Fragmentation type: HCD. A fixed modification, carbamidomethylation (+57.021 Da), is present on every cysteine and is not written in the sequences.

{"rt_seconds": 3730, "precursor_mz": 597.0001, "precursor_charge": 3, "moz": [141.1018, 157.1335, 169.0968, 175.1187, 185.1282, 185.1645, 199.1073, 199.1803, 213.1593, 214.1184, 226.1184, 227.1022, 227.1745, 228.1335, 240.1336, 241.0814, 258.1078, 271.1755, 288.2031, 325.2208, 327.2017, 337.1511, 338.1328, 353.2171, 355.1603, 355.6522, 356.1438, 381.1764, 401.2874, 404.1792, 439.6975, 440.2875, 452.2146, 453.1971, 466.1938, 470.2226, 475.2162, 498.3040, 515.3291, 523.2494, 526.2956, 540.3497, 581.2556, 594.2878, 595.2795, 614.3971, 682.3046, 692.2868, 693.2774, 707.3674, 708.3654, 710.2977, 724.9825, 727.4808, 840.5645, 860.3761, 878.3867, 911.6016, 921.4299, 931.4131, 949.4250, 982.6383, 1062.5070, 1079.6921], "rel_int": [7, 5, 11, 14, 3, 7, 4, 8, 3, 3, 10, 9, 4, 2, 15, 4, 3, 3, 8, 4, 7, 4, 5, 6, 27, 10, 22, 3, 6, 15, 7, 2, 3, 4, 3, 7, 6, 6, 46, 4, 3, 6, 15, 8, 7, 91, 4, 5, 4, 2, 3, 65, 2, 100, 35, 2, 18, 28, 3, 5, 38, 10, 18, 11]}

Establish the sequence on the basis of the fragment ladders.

Precursor record: m/z 597.0001 | charge 3+ | neutral mass 1787.978 Da.

With water plus a proton (19.018) as the starting point, the y ladder from the C-terminus reads:
y1 175.1187: +156.1009 = R
y2 288.2031: +113.0844 = L/I
y3 401.2874: +113.0843 = L/I
y4 515.3291: +114.0417 = N
y5 614.3971: +99.0680 = V
y6 727.4808: +113.0837 = L/I
y7 840.5645: +113.0837 = L/I
y8 911.6016: +71.0371 = A
y9 982.6383: +71.0367 = A
y10 1079.6921: +97.0538 = P
MH+ exceeds the last y ion by 709.29, corresponding to residues left unassigned

With a proton (1.007) as the starting point, the b ladder from the N-terminus reads:
b2 227.1022: +226.0949 = a gap that fits E + P (order open)
b3 356.1438: +129.0416 = E
b4 453.1971: +97.0533 = P
b5 581.2556: +128.0585 = Q
b6 710.2977: +129.0421 = E
b8 878.3867: +168.0890 = a gap that fits A + P (order open)
b9 949.4250: +71.0383 = A
b10 1062.5070: +113.0820 = L/I

Together the steps give [226.0949 Da]EPQEPAALLVNLLR, with each open stretch written as its mass. Each L may be isoleucine.

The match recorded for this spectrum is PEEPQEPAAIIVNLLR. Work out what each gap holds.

226.0949 = PE (calculated 226.095)
Peptide mass: 1787.978 Da (calculated).

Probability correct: 99%
Peak labels:
m/z 727.4808: y6
m/z 614.3971: y5
m/z 710.2977: b6
m/z 515.3291: y4
m/z 949.4250: b9
m/z 840.5645: y7
m/z 911.6016: y8
m/z 355.1603: internal-EPQ
m/z 356.1438: b3
m/z 1062.5070: b10
m/z 878.3867: b8
m/z 240.1336: internal-PAA
m/z 581.2556: b5
m/z 175.1187: y1
m/z 169.0968: internal-PA
m/z 1079.6921: y10
m/z 982.6383: y9
m/z 226.1184: internal-PQ
m/z 227.1022: b2
m/z 594.2878: internal-PQEPAA
m/z 199.1803: internal-II-CO
m/z 288.2031: y2
m/z 185.1645: internal-IV-CO
m/z 327.2017: internal-IVN
m/z 141.1018: internal-PA-CO
m/z 540.3497: y10 2+
m/z 401.2874: y3
m/z 498.3040: y4-NH3
m/z 353.2171: internal-PAAI
m/z 338.1328: b3-H2O
m/z 157.1335: internal-AI-CO
m/z 931.4131: b9-H2O
m/z 692.2868: b6-H2O
m/z 523.2494: internal-PQEPA
m/z 227.1745: internal-II
m/z 453.1971: b4
m/z 682.3046: a6
m/z 337.1511: internal-EPQ-H2O
m/z 693.2774: b6-NH3
m/z 199.1073: a2
m/z 258.1078: internal-QE
m/z 213.1593: internal-IV
m/z 921.4299: a9
m/z 185.1282: internal-AI
m/z 452.2146: internal-PQEP
m/z 214.1184: internal-VN
m/z 271.1755: y2-NH3
m/z 860.3761: b8-H2O
m/z 228.1335: internal-NL
m/z 440.2875: internal-IIVN